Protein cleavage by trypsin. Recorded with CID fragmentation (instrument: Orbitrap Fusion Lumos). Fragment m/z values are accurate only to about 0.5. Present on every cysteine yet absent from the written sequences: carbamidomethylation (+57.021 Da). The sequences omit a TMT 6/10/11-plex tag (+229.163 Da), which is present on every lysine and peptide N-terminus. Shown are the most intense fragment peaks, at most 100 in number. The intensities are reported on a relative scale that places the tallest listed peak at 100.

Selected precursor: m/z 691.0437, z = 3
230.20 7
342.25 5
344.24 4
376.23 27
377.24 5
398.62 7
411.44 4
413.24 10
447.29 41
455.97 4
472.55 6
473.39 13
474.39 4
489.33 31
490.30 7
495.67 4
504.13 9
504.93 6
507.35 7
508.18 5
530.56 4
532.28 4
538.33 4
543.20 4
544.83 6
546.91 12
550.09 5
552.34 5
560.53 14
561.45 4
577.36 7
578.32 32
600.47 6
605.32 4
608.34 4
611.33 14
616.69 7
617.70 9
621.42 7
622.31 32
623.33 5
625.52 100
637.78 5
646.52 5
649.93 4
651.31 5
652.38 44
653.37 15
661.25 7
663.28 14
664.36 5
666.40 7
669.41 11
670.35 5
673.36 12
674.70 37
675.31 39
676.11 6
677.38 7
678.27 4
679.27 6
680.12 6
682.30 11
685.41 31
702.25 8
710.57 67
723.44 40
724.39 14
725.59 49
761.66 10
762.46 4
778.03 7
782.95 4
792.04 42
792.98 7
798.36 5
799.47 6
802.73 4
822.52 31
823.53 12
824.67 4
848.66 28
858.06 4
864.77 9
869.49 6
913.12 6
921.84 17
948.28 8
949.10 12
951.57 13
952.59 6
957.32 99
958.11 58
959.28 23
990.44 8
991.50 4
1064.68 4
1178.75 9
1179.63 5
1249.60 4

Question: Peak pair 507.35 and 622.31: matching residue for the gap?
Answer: Here the gap is 114.96, a match for aspartate (D) with its residue mass of 115.03.

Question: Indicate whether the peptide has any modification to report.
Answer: Modifications to report: none.

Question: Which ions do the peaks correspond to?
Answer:
376.23  y1+
489.33  y2+
652.38  y3+
723.44  y4+
822.52  y5+
951.57  y6+
1064.68  y7+
1178.75  y8+
725.59  y10++
864.77  y12++
344.24  b1+
507.35  b2+
622.31  b3+
447.29  b5++
504.13  b6++
1249.60  b8+
625.52  b8++
675.31  b9++
710.57  b10++
792.04  b11++
848.66  b12++
990.44  b6-NH3+
685.41  parent-H2O+++
377.24  y1+ iso1
623.33  b3+ iso1
653.37  y3+ iso1
724.39  y4+ iso1
823.53  y5+ iso1
952.59  y6+ iso1
991.50  b6-NH3+ iso1
1179.63  y8+ iso1

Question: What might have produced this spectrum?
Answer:
1) NYDRDNIEVAYLK: 99%

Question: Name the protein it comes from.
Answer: Insulin-degrading enzyme (Ide, P35559), residues 917 to 929.

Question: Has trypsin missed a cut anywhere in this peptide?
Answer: 1 skipped, after R4.